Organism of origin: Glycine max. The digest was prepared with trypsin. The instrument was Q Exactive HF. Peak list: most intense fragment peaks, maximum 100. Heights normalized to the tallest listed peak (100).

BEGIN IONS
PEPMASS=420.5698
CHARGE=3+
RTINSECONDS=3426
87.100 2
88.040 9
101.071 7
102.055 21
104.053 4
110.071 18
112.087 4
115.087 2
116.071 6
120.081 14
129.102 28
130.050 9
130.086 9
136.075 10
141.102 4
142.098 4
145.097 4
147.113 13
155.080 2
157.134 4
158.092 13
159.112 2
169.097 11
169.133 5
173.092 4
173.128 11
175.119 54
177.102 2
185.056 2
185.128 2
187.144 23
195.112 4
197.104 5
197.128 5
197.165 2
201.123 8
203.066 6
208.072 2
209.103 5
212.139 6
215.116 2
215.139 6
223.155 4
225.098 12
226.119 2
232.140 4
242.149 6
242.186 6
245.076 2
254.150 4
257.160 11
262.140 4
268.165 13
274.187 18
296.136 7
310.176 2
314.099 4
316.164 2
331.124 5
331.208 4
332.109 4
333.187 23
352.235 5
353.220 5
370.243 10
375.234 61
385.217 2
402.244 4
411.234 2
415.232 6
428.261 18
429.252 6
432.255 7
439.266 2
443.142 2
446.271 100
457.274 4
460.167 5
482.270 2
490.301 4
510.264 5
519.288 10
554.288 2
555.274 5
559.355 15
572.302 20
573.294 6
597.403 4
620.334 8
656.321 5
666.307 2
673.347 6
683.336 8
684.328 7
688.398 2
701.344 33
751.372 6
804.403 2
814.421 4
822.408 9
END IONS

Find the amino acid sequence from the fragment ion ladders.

The precursor sits at m/z 420.5698 with charge 3+, so the neutral mass is 1258.688 Da.

Stepping through the y ions from the C-terminus, beginning from water plus a proton (19.018):
y1 175.119: +156.101 = R
y2 274.187: +99.068 = V
y3 375.234: +101.047 = T
y4 446.271: +71.037 = A
y5 559.355: +113.084 = L/I
y6 688.398: +129.043 = E
The last y ion falls 571.30 short of MH+, which corresponds to a gap, not read here

b ions in order from the N-terminus, measured from a proton (1.007):
b2 242.186: +241.179 = possibly K + L/I
b3 370.243: +128.057 = Q
b4 457.274: +87.031 = S
b5 572.302: +115.028 = D
b6 701.344: +129.042 = E
b7 814.421: +113.077 = L/I

What the steps support is [241.179 Da]QSDELATVR; they leave the rest open. Any L could be I.

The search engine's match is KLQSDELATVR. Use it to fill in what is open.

241.179: KL, 241.179 by calculation
The whole peptide comes to 1258.688 Da, against 1258.688 measured.

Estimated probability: 99%
Peak labels: y4 = 446.271; y3 = 375.234; y1 = 175.119; b6 = 701.344; imm E = 102.055; b5 = 572.302; y2 = 274.187; y4-H2O = 428.261; y5 = 559.355; y1-NH3 = 158.092; y2-NH3 = 257.160; TV-CO internal = 173.128; b3 = 370.243; imm D = 88.040; TV internal = 201.123; b6-H2O = 683.336; imm Q = 101.071; a6 = 673.347; SD internal = 203.066; LQ internal = 242.149; b2 = 242.186; b3-H2O = 352.235; QSD internal = 331.124; b5-NH3 = 555.274; QSDE internal = 460.167; b3-NH3 = 353.220; AT internal = 173.092; b7 = 814.421; AT-CO internal = 145.097; LA-CO internal = 157.134; SDE internal = 332.109; imm R-NH3 = 112.087; SDE-H2O internal = 314.099; b4 = 457.274; b4-H2O = 439.266; y6 = 688.398; AT-H2O internal = 155.080; b5-H2O = 554.288; LA internal = 185.128; DE internal = 245.076; SD-H2O internal = 185.056